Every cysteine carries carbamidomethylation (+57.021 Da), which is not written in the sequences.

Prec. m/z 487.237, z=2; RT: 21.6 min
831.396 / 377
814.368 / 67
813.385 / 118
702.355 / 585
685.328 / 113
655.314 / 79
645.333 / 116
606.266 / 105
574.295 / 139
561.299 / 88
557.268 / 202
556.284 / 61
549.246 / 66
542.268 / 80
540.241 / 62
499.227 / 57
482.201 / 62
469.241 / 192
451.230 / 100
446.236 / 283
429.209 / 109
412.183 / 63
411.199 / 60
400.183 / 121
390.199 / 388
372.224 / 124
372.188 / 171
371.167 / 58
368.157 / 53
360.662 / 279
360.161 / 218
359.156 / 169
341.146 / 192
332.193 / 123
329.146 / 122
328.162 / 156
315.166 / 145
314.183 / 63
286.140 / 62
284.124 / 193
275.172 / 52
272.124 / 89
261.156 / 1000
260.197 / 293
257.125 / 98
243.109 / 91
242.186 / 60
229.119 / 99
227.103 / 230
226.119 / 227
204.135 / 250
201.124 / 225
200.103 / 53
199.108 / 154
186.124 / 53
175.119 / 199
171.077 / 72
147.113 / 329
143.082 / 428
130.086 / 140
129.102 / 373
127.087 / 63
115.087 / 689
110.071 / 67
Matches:
1. (+43.01)-VEGAQNQGK (prob. 99%)
Modified residues: carbamylation on the N-terminus | Cleavages seen: 8 of 8 | Protein: Ribosome-binding protein 1 (RRBP1, Q9P2E9) | Precursor neutral mass: 972.459 Da | Order not fixed by the main ion series: none
Interpreted peaks: 147.113: y1 +K, 204.135: y2 +G, 332.193: y3 +Q, 446.236: y4 +N, 574.295: y5 +Q, 645.333: y6 +A, 702.355: y7 +G, 831.396: y8 +E, 143.082: b1 +(+43.01)-V, 272.124: b2 +E, 329.146: b3 +G, 400.183: b4 +A, 129.102: y1-H2O, 130.086: y1-NH3, 186.124: y2-H2O, 314.183: y3-H2O, 315.166: y3-NH3, 429.209: y4-NH3, 557.268: y5-NH3, 685.328: y7-NH3, 813.385: y8-H2O, 814.368: y8-NH3, 115.087: a1, 372.188: a4, 200.103: int AQ, 243.109: int QN, 257.125: int GAQ, 371.167: int QNQ

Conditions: The analysed material came from Homo sapiens. Experimental condition: clinical group: histologically normal; time: fetal; material: placenta; extract: basic reversed-phase peptide fractionation; method: basic reversed-phase fractionation, LTQ Orbitrap Elite; fraction: 19. Proteins were subjected to digestion with trypsin. For these spectra the fragmentation method was HCD.